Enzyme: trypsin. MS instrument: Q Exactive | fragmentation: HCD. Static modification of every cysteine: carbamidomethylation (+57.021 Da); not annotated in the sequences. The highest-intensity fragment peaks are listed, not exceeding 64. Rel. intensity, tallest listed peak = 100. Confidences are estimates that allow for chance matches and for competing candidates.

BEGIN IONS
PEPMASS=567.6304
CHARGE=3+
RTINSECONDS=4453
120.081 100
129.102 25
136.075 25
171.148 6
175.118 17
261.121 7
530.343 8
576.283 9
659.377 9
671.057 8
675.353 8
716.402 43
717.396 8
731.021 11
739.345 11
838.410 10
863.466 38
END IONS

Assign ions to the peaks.
175.118,y(1)
530.343,y(3)
659.377,y(4)
716.402,y(5)
863.466,y(6)
261.121,b(2)
739.345,b(6)
838.410,b(7)
576.283,internal PSPFF
120.081,imm(F)
136.075,imm(Y)

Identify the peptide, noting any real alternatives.
YPSPFFVFGEK(gg)IR, 99%

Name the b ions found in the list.
b2, b6 and b7.